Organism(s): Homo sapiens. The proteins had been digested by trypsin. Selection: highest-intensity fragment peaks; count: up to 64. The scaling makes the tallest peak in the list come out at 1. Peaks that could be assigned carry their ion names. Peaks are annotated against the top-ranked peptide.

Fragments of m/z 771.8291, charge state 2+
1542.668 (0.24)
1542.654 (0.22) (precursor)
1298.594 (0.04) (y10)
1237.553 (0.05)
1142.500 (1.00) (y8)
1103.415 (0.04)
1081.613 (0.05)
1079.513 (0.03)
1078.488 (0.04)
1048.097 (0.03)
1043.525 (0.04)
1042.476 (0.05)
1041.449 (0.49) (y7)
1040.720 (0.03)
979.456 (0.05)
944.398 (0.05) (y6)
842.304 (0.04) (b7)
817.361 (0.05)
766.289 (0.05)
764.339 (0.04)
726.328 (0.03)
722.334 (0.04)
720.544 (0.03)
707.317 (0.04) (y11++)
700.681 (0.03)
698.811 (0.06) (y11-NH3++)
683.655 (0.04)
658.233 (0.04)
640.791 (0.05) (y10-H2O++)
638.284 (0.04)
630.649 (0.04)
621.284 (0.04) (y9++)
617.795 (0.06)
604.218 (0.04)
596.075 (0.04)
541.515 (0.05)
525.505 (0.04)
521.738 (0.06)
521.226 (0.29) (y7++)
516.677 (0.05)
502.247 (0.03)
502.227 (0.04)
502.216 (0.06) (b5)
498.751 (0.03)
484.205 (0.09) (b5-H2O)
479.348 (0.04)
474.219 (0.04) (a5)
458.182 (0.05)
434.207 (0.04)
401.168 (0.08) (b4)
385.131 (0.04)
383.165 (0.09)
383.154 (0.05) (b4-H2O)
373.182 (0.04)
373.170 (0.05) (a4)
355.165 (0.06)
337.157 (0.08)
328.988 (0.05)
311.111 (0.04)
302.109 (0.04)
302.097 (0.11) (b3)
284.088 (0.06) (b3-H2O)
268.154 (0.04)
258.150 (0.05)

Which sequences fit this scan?
EDGVTPY(+79.97)M(+15.99)IFFK (99%)

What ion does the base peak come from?
Assignment for m/z 1142.500: y8, i.e. the last 8 residues (TPYMIFFK), charge 1+.